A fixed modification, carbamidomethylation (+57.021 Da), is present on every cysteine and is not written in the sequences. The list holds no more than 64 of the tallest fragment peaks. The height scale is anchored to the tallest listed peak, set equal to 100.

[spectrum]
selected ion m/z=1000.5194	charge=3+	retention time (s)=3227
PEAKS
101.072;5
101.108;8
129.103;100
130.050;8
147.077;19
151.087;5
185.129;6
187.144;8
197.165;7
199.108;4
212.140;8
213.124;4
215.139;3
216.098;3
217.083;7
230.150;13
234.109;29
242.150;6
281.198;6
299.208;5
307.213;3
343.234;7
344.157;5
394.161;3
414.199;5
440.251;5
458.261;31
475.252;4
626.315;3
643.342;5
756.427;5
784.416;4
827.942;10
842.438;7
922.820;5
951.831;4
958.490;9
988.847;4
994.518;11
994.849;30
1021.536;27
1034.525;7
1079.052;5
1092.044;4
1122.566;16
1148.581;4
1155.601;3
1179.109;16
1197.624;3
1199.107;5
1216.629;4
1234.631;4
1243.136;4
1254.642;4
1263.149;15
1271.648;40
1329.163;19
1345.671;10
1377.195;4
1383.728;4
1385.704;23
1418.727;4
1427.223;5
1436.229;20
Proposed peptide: KTLDGQLSDLQARLDEATRQIGDLQSQ
Confidence: 99%
PTMs: none | Molecular formula: C124H211N39O47 | Mass error: +1.5 ppm | Explained intensity: 71% | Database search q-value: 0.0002 | Precursor neutral mass: 2998.536 Da
Assignments: 147.08 (y1), 234.11 (y2), 475.25 (y4), 1216.63 (y11), 1345.67 (y12), 1021.54 (y18^2), 1079.05 (y19^2), 1122.57 (y20^2), 1179.11 (y21^2), 1243.14 (y22^2), 1271.65 (y23^2), 1329.16 (y24^2), 1385.70 (y25^2), 1436.23 (y26^2), 230.15 (b2), 343.23 (b3), 458.26 (b4), 643.34 (b6), 756.43 (b7), 958.49 (b9), 827.94 (b15^2), 1263.15 (b23^2), 1383.73 (b25^2), 130.05 (y1-NH3), 216.10 (y2-H2O), 217.08 (y2-NH3), 344.16 (y3-H2O), 1234.63 (y22-NH3^2), 1377.20 (y25-NH3^2), 212.14 (b2-H2O), 213.12 (b2-NH3), 440.25 (b4-H2O), 626.32 (b6-NH3), 1254.64 (b23-NH3^2), 1418.73 (b26-NH3^2), 101.11 (a1), 994.52 (p-H2O^3), 994.85 (p-NH3^3), 187.14 (int. TL-CO), 215.14 (int. TL), 242.15 (int. QL), 414.20 (int. LDGQ), 101.07 (Imm-Q)

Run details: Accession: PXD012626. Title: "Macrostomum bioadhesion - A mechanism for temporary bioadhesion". The sample was taken from Macrostomum lignano. Recorded for this sample: strain: DV1; material: tail tissue; extract: deglycosylated. Protein digestion was performed with Lys-N. Mass spectrometer Q Exactive, fragmentation HCD.